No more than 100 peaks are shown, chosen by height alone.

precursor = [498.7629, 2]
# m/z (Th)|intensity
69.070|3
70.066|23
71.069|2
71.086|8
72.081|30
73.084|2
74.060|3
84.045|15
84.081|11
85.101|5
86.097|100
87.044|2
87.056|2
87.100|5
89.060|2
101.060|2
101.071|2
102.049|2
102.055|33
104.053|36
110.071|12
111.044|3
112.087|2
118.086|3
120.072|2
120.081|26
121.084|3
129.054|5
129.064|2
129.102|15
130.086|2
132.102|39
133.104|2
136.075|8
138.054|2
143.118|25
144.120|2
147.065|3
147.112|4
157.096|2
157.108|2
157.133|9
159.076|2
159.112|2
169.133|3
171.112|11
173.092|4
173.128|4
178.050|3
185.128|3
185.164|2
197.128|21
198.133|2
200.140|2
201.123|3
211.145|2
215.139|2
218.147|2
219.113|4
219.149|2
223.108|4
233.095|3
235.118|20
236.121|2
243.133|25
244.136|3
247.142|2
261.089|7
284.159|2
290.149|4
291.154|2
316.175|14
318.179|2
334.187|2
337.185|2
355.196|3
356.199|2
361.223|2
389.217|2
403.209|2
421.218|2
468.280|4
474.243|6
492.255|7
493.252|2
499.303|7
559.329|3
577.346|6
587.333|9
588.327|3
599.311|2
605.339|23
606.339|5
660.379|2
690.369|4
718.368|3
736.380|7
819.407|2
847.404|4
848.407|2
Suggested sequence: HPVSALMEI, near certain
Mods: none | Formula: C44H73N11O13S | Theoretical neutral mass: 995.5110 Da | Mass error: +0.2 ppm | Backbone bonds with an ion: 7 of 8 | Protein match: Protein SON (SON, P18583) | Location: 2371-2379 | Protein's organism: Homo sapiens | Observed mass: 995.511 Da
Annotation:
ion	m/z
y1	132.102
b2	235.118
b3	334.187
b4	421.218
b5	492.255
b6	605.339
b7	736.380
y2-H2O	243.133
b3-H2O	316.175
b4-H2O	403.209
b5-H2O	474.243
b6-H2O	587.333
b7-H2O	718.368
b8-H2O	847.404
a6	577.346
int(AL-CO)	157.133
int(SA)	159.076
int(PV-CO)	169.133
int(AL)	185.128
int(PV)	197.128
int(ME-CO)	233.095
int(ME)	261.089
int(PVS)	284.159
int(PVSA)	355.196
int(PVSAL)	468.280
imm. P	70.066
imm. V	72.081
imm. E-H2O	84.045
imm. L/I	86.097
imm. E	102.055
imm. M	104.053
imm. H	110.071
imm. P isotope	71.069
imm. V isotope	73.084
imm. L/I isotope	87.100
y1 isotope	133.104
int(PV) isotope	198.133
b2 isotope	236.121
y2-H2O isotope	244.136
int(PVSA) isotope	356.199
b6 isotope	606.339
b8-H2O isotope	848.407

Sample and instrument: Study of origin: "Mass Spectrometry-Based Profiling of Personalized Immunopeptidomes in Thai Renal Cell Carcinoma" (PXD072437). Taxon: Homo sapiens. Sample conditions: material: kidney tumour tissue; clinical group: renal cell carcinoma; extract: HLA class I immunopeptides (W6/32 immunoprecipitation); fraction: 5. Note that the peptides were measured with no protease digestion. The mass spectrometer used for acquisition was Q Exactive HF.